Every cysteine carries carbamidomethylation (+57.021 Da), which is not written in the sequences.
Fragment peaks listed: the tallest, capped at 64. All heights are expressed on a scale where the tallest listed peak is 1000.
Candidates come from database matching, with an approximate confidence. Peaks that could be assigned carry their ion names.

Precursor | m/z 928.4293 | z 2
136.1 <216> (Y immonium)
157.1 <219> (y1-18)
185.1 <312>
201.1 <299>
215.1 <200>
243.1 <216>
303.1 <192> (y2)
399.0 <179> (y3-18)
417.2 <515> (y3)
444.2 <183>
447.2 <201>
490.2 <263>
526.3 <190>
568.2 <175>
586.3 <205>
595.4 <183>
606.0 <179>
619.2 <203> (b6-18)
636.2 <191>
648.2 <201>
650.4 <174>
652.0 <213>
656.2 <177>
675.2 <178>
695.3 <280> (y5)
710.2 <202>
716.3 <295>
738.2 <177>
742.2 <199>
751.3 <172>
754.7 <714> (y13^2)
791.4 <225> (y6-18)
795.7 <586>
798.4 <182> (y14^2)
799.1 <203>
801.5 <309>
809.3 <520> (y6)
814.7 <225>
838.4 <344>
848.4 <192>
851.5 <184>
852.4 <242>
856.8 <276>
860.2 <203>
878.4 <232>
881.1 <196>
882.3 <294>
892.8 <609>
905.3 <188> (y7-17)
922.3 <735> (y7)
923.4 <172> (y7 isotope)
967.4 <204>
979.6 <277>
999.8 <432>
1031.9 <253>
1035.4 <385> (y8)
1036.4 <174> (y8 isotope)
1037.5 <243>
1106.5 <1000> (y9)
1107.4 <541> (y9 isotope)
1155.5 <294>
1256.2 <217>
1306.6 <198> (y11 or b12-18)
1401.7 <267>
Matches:
1. EMSDSSIAILNYDNQR, probability 99%
Precursor error: +1.2 ppm
Explained intensity: 38%
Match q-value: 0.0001
Protein match: UDP-N-acetylmuramoyl-tripeptide--D-alanyl-D-alanine ligase (murF, Q118X3)
Location: 223-238
Taxon: Trichodesmium erythraeum
Order taken from the database: E1-M2, D4-I7, Y12-D13, Q15-R16

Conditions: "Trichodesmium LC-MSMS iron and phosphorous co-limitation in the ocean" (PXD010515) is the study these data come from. The sample was obtained from Trichodesmium erythraeum IMS101. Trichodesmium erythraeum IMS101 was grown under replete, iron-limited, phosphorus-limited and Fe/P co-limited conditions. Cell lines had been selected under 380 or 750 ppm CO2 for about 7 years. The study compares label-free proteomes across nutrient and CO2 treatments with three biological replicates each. Conditions of this sample: strain: IMS101. Proteins were subjected to digestion with trypsin. MS/MS acquired on Orbitrap Fusion. Expect fragment mass errors of up to 0.5 m/z.